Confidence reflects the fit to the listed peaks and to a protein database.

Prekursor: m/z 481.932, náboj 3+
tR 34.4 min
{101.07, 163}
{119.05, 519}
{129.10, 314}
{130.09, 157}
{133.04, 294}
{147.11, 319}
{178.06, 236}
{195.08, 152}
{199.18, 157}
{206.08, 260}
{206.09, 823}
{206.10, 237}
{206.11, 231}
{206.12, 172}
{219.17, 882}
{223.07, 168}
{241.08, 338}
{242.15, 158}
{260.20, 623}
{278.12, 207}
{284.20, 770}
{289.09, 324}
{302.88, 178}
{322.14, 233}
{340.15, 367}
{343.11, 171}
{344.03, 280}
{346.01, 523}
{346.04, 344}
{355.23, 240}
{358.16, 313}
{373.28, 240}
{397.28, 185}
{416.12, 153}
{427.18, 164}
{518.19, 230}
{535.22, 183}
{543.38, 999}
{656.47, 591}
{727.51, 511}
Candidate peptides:
1. (ac)-ESVC(cam)QAALGLILK (0.85)
2. other (0.15)
Cleavages seen: 8 of 12
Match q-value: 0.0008
From protein: Methylcrotonoyl-CoA carboxylase subunit alpha, mitochondrial (Mccc1, Q99MR8)
Stretches of unproven order: E1-V3, Q5-A6, G9-L10
Fragment matches: y1 +K (147.11), y2 +L (260.20), y3 +I (373.28), y5 +GL (543.38), y6 +L (656.47), y7 +A (727.51), b3 +(ac)-ESV (358.16), b4 +C(cam) (518.19), y1-H2O (129.10), y1-NH3 (130.09), b2-H2O (241.08), b3-H2O (340.15), internal ALG (242.15), internal LGL (284.20), internal ALGL (355.23), internal LGLI (397.28), immonium Q (101.07), immonium C(cam) (133.04)

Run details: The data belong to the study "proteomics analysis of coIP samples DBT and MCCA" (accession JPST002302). The sample was prepared from Mus musculus. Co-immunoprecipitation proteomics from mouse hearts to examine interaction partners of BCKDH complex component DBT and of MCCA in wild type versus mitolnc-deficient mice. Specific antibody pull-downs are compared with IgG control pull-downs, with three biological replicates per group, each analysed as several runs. Experimental condition: genotype: wild type; treatment: anti-MCCA antibody pull-down. enzyme=trypsin. How were the spectra acquired? On Q Exactive, using HCD.